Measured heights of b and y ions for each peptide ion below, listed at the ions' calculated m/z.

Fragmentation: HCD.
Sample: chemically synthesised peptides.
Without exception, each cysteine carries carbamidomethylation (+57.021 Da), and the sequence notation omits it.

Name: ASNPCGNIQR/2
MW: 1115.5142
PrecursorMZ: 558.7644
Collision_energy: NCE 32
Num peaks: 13
159.076 3 b2
175.119 8 y1
273.119 3 b3
303.178 6 y2
374.182 3 y6^2
416.262 3 y3
422.708 90 y7^2
479.730 4 y8^2
530.305 4 y4
587.326 32 y5
747.357 31 y6
844.409 100 y7
958.452 5 y8

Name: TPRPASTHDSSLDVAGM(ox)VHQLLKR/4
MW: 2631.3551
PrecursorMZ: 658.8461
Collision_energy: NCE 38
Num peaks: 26
175.119 100 y1
199.108 15 b2
303.214 11 y2
355.209 14 b3
397.753 39 y6^2
416.298 19 y3
424.722 20 b8^2
447.288 9 y7^2
482.236 100 b9^2
525.752 30 b10^2
529.382 38 y4
549.316 11 y9^2
569.268 12 b11^2
584.835 18 y10^2
610.331 14 b6
634.369 12 y11^2
641.335 9 y17^3
657.441 64 y5
683.323 93 b13^2
711.378 84 b7
732.857 19 b14^2
768.376 19 b15^2
794.500 55 y6
796.887 22 b16^2
848.437 13 b8
893.568 12 y7

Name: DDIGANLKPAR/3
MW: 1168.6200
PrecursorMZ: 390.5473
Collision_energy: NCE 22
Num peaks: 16
175.119 2 y1
231.061 12 b2
236.156 1 y4^2
292.698 1 y5^2
343.209 9 y3
344.145 1 b3
349.719 5 y6^2
385.238 8 y7^2
401.167 1 b4
413.748 100 y8^2
470.290 60 y9^2
471.304 8 y4
527.804 5 y10^2
584.388 2 y5
698.431 1 y6
826.489 1 y8